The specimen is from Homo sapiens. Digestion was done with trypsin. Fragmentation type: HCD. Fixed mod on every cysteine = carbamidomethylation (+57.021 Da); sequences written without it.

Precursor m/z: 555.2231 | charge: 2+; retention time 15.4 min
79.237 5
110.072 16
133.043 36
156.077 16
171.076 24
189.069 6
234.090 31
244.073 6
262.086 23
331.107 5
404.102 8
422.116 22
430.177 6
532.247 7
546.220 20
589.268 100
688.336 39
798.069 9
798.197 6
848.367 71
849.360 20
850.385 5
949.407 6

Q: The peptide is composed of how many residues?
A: It contains 10 residues.

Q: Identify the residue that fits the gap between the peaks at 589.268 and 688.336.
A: Gap: 99.068 | Match: valine (V) | Residue mass: 99.068

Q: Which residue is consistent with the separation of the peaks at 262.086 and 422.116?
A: The difference is 160.030, which corresponds to cysteine (C) with carbamidomethylation, residue mass 160.031.

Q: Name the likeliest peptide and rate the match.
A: CTCVGNGRGE
Estimated confidence: 0.99

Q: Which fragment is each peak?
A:
a(1)	133.043
a(2)	234.090
b(2)-H2O	244.073
b(2)	262.086
b(3)-H2O	404.102
b(3)	422.116
y(5)	532.247
precursor-H2O 2+	546.220
y(6)	589.268
y(7)	688.336
y(8)	848.367
y(9)	949.407

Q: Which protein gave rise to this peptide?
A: Fibronectin (FN1, P02751), residues 496 to 505.

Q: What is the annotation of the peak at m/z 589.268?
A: That peak, m/z 589.268, is y(6): the last 6 residues (GNGRGE), charge 1+.

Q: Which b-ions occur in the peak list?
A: b2 and b3.

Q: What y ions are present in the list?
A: y5, y6, y7, y8 and y9.